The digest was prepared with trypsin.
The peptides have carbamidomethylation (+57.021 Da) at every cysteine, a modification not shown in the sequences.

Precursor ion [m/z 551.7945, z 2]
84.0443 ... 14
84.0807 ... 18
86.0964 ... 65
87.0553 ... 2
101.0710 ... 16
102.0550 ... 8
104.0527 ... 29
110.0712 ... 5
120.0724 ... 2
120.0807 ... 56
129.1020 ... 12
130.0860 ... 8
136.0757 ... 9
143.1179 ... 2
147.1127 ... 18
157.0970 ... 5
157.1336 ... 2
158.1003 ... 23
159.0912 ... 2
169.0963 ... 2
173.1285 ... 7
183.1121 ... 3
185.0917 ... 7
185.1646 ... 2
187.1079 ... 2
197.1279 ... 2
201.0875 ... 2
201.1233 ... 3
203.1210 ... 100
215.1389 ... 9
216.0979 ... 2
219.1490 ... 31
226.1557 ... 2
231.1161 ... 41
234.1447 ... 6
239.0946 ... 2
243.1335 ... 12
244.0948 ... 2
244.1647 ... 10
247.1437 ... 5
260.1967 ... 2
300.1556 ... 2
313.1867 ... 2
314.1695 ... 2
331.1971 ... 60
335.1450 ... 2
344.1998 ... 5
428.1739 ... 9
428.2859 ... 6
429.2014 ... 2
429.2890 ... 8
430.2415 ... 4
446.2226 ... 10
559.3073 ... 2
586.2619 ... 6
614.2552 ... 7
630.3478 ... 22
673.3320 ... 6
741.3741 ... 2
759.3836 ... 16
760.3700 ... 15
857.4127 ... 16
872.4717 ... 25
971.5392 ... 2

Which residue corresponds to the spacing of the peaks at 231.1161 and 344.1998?
Here the gap is 113.0837, a match for leucine or isoleucine (L/I) with its residue mass of 113.0841.

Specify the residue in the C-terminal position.
That is lysine (K).

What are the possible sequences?
MVLEAIDPSK [confident]

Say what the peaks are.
[(84.0443, "Imm-E-H2O"), (84.0807, "Imm-K-NH3"), (86.0964, "Imm-L/I"), (102.0550, "Imm-E"), (104.0527, "Imm-M"), (129.1020, "y(1)-H2O+"), (130.0860, "y(1)-NH3+"), (147.1127, "y(1)+"), (157.0970, "internal PS-CO"), (185.0917, "internal PS"), (201.0875, "internal EA"), (203.1210, "a(2)+"), (215.1389, "internal LE-CO"), (231.1161, "b(2)+"), (234.1447, "y(2)+"), (243.1335, "internal LE"), (300.1556, "internal AID"), (313.1867, "y(3)-H2O+"), (314.1695, "y(3)-NH3+"), (331.1971, "y(3)+"), (344.1998, "b(3)+"), (429.2014, "y(4)-NH3+"), (446.2226, "y(4)+"), (559.3073, "y(5)+"), (630.3478, "y(6)+"), (741.3741, "y(7)-H2O+"), (759.3836, "y(7)+"), (872.4717, "y(8)+"), (971.5392, "y(9)+")]